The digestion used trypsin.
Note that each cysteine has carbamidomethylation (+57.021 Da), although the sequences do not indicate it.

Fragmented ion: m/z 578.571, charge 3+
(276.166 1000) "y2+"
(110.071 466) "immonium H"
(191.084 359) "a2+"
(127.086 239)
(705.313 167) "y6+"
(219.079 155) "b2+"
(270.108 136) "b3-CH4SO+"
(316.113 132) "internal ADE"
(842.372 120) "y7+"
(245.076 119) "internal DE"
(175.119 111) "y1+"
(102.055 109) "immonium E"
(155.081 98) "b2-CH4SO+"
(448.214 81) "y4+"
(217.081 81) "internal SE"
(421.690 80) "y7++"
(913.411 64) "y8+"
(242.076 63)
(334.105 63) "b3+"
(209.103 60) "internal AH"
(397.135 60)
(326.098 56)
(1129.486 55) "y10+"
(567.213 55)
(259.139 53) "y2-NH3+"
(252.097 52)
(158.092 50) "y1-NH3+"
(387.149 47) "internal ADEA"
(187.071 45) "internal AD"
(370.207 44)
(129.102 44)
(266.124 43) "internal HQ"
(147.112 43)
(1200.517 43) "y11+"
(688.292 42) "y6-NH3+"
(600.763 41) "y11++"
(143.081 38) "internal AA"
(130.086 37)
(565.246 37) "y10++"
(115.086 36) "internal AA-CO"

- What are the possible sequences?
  {"M[+15.9949]ADEAASEAHQEGDTR": 0.99}

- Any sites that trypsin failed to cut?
  Missed cleavages: none.

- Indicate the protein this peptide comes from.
  Fibrinogen alpha chain (Fga, P06399), residues 520 to 535; number of other genes with the same peptide: 1.

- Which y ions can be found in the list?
  y1, y2, y4, y6, y7, y8, y10 and y11.